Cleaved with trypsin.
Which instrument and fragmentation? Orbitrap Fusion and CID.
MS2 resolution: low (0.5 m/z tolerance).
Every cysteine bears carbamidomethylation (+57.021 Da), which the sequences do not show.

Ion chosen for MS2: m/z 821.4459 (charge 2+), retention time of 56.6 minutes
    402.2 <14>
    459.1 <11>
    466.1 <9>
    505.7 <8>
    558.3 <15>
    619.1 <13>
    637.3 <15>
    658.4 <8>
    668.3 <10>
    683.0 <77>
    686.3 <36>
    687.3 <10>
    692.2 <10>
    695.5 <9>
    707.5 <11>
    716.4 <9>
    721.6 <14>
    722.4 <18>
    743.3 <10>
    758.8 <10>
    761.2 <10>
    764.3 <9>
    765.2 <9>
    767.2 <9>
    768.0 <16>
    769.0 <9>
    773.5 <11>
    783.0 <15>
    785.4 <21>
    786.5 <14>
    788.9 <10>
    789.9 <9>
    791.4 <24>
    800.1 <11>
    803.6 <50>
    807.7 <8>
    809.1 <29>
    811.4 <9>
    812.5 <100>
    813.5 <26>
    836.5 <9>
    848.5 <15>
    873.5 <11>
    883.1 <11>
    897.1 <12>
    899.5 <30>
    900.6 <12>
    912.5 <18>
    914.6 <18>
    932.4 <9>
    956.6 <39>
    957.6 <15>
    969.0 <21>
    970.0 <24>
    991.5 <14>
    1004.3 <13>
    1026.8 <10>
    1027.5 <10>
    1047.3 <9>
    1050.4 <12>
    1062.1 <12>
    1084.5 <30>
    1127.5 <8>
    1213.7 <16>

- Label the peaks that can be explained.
  - 402.2: y3
- 558.3: b5
- 658.4: a7
- 668.3: b7-H2O
- 686.3: b7
- 687.3: b7 isotope
- 722.4: y14++
- 743.3: b8
- 899.5: y8
- 900.6: y8 isotope
- 956.6: y9
- 957.6: y9 isotope
- 1027.5: y10
- 1084.5: y11
- 1213.7: y12

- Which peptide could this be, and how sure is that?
  VVMVEGAGSPAEINLR
Posterior probability: 99%

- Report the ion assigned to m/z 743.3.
  m/z 743.3 is assigned as b8, that is, the first 8 residues (VVMVEGAG), charge 1+.